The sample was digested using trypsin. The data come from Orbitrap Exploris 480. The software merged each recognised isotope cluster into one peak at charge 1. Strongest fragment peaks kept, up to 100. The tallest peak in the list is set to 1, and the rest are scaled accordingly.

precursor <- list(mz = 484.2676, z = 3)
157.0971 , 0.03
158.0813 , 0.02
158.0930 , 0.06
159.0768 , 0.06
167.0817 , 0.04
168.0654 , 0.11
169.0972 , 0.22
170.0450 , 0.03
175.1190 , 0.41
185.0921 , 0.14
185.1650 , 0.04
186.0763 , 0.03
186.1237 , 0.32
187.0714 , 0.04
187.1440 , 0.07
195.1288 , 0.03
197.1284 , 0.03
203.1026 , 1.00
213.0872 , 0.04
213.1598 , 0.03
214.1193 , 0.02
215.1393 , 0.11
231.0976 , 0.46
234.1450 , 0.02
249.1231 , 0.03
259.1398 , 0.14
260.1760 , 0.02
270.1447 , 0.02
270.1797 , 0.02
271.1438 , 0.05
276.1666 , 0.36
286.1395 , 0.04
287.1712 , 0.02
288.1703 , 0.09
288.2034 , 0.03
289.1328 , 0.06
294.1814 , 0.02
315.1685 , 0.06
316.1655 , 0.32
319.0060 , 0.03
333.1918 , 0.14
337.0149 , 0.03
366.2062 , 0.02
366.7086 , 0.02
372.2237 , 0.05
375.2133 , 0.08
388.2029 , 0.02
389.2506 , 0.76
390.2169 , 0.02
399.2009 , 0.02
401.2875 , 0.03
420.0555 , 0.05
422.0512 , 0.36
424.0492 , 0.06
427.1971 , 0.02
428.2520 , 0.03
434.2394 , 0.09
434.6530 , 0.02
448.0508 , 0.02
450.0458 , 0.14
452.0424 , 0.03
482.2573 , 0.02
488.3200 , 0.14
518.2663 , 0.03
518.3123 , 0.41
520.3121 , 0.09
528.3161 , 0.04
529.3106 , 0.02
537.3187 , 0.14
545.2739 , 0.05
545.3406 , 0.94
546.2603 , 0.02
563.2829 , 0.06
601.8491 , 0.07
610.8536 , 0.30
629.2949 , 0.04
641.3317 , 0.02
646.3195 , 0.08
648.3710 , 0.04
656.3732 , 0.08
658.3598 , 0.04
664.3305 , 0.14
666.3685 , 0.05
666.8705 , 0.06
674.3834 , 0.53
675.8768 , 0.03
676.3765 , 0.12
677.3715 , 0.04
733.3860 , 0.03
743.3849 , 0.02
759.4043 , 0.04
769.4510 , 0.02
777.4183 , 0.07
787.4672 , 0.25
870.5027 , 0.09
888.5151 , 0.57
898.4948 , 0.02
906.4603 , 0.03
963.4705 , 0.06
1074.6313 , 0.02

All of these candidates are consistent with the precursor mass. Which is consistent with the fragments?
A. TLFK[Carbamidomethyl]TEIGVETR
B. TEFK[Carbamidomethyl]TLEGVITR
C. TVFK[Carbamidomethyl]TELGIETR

Option: B; peptide: TEFK[Carbamidomethyl]TLEGVITR. Match counts for b and y ions: 6 for A, 17 for B and 2 for C.

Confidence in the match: 90%
Labelled peaks:
y1 175.1190
y2 276.1666
y3 389.2506
y3^2 195.1288
y4 488.3200
y5 545.3406
y6 674.3834
y7 787.4672
y8 888.5151
y9^2 537.3187
y10^2 610.8536
b2 231.0976
b4 563.2829
b5 664.3305
b6 777.4183
b7 906.4603
b8 963.4705
y1-17 158.0930
y2-17 259.1398
y3-17 372.2237
y3-18^2 186.1237
y5-17 528.3161
y6-18 656.3732
y7-18 769.4510
y8-18 870.5027
y10-18^2 601.8491
y11-18^2 666.3685
b2-18 213.0872
b4-18 545.2739
b4-17 546.2603
b5-18 646.3195
b6-18 759.4043
a2 203.1026
internal GV 157.0971
internal EG-28 159.0768
internal VI-28 185.1650
internal EG 187.0714
internal TL-28 187.1440
internal TL-18 197.1284
internal VI 213.1598
internal TL 215.1393
internal GVI 270.1797
internal EGV 286.1395
internal K[Carbamidomethyl]T 287.1712
internal FK[Carbamidomethyl] 333.1918
internal FK[Carbamidomethyl]T 434.2394
y11-18^2 M+1 666.8705